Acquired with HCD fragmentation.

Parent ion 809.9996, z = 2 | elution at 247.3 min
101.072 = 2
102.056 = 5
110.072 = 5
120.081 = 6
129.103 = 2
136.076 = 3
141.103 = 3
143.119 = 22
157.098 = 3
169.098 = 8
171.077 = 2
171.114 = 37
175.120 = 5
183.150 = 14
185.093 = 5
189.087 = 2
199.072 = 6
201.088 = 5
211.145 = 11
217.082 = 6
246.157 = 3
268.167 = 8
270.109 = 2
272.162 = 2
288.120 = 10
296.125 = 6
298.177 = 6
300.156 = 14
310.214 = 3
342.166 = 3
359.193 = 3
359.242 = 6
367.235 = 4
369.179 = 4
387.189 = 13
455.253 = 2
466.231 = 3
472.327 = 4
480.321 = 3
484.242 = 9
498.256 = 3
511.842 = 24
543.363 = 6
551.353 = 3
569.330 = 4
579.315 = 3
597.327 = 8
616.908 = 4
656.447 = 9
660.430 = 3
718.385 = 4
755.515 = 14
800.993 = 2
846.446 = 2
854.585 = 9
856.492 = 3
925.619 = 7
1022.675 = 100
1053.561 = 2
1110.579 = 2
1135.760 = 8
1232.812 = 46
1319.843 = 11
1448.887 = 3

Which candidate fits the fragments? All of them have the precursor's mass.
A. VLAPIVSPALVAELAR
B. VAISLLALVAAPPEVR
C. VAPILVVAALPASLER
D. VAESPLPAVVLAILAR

Option D. Counting the matched b and y ions gives 3 for A, 5 for B, 5 for C and 22 for D.

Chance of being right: 99%
Annotated peaks: Imm-E at 102.056; internal-PA-CO at 141.103; a2 at 143.119; internal-SP-CO at 157.098; internal-PA at 169.098; b2 at 171.114; y1 at 175.120; internal-PL-CO at 183.150; internal-SP at 185.093; internal-ES-CO at 189.087; internal-ES-H2O at 199.072; internal-AE at 201.088; internal-PL at 211.145; internal-ES at 217.082; y2 at 246.157; internal-PAV at 268.167; internal-AES-H2O at 270.109; a3 at 272.162; internal-AES at 288.120; internal-SPL at 298.177; b3 at 300.156; a4 at 359.193; y3 at 359.242; internal-PAVV at 367.235; b4-H2O at 369.179; b4 at 387.189; b5-H2O at 466.231; y4 at 472.327; internal-PAVVL at 480.321; b5 at 484.242; y10^2 at 511.842; y5 at 543.363; internal-PAVVLA at 551.353; a6 at 569.330; b6-H2O at 579.315; b6 at 597.327; y12^2 at 616.908; y6 at 656.447; y13^2 at 660.430; y7 at 755.515; precursor-H2O^2 at 800.993; y8 at 854.585; y9 at 925.619; y10 at 1022.675; y11 at 1135.760; y12 at 1232.812; y13 at 1319.843; y14 at 1448.887